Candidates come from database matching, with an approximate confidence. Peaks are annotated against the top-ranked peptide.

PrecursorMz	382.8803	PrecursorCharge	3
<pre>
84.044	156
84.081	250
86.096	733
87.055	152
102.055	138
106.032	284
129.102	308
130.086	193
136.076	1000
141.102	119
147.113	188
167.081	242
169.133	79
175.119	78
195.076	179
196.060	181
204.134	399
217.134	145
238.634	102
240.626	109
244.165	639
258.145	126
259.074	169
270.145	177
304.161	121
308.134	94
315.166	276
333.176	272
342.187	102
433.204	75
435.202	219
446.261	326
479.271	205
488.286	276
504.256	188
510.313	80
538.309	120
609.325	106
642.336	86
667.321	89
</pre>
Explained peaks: imm. K-NH3 = 84.081 | imm. L/I = 86.096 | a1 = 87.055 | y1-H2O = 129.102 | y1-NH3 = 130.086 | imm. Y = 136.076 | y1 = 147.113 | y2-H2O = 315.166 | y2 = 333.176 | b3 = 342.187 | y3 = 446.261 | a5 = 510.313 | b5 = 538.309 | y4 = 609.325
Top candidate: NARPVYLE(cam)K
Chance of being right: 75%

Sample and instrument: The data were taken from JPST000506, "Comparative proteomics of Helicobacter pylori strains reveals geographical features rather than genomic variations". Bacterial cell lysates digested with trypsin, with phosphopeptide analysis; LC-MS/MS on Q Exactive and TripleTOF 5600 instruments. Protease: trypsin.